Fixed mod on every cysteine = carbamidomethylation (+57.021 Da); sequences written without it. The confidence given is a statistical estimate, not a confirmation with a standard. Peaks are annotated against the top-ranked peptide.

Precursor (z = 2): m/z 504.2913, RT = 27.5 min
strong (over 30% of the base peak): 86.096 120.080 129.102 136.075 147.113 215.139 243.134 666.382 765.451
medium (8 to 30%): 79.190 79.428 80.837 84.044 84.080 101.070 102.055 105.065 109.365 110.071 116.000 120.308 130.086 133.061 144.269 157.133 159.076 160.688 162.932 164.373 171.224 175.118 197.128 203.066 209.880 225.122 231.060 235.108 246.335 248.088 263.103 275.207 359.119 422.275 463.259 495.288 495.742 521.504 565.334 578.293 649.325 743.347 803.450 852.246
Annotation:
- 147.113: y1
- 275.207: y2
- 422.275: y3
- 565.334: y4
- 666.382: y5
- 765.451: y6
- 243.134: b2
- 129.102: y1-H2O
- 130.086: y1-NH3
- 225.122: b2-H2O
- 102.055: a1
- 215.139: a2
- 495.288: prec-H2O 2+
- 84.044: imm E-H2O
- 84.080: imm K-NH3
- 86.096: imm L/I
- 120.080: imm F
Assignment: ELVTE[Methyl]FKK 0.90
Modified residues: methylation on E5 | Precursor mass error: -1.8 ppm | Backbone bonds with an ion: 6 of 7

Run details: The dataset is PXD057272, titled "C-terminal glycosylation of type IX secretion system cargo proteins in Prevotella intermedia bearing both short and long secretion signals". Sample organism: Prevotella intermedia ATCC 25611 = DSM 20706. Anaerobic culture 24 h; membrane, vesicle and culture fluid fractions; partial TFMS deglycosylation; SDS-PAGE into 12 gel segments, in-gel trypsin digestion; nanoLC-MS/MS on Orbitrap Fusion Lumos with FAIMS (-25/-45 V), HCD and targeted CID. Sample conditions: strain: ATCC 25611; medium: brain-heart infusion and tryptic soy broth with hemin, vitamin K and cysteine; time: 24 h growth. Digestion enzyme: trypsin. The instrument was Orbitrap Fusion Lumos.